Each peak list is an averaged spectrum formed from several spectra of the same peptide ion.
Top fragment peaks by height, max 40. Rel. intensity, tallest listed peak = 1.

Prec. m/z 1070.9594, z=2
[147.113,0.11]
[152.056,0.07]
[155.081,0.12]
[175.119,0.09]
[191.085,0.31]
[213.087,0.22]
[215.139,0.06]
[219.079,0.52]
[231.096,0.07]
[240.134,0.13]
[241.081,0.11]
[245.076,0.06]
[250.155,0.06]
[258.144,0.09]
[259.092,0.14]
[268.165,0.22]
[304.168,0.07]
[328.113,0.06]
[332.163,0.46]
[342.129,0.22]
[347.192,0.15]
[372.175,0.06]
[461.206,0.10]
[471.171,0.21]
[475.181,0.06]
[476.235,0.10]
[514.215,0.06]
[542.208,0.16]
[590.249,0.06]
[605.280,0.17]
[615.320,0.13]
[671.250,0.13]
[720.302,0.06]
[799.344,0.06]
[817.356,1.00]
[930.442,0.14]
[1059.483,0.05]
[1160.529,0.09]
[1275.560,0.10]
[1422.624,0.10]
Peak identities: y1 (147.113) | b2-CH4SO (155.081) | a2 (191.085) | internal PD (213.087) | b2 (219.079) | internal TE (231.096) | internal EE-H2O (241.081) | internal DE (245.076) | y2-H2O (258.144) | internal EE (259.092) | b3-CH4SO (268.165) | a3 (304.168) | b3 (332.163) | internal PDE (342.129) | y3 (347.192) | internal LEE (372.175) | b4 (461.206) | internal PDEE (471.171) | y4 (476.235) | internal PDEEA (542.208) | b5 (590.249) | y5 (605.280) | internal PDEEAE (671.250) | y6 (720.302) | y7-H2O (799.344) | y7 (817.356) | y8 (930.442) | y9 (1059.483) | y10 (1160.529) | y11 (1275.560) | y12 (1422.624)
Ranked matches:
#1 M[Oxidation]ALEEEFDTEIPDEEAEK - 99%
Calculated monoisotopic mass: 2139.9042 Da; Bond coverage: 15 of 17; Organism: Escherichia coli; Order not shown by the fragments: M1-A2, A16-E17

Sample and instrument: The sample is from Escherichia coli. Fragmentation used: HCD.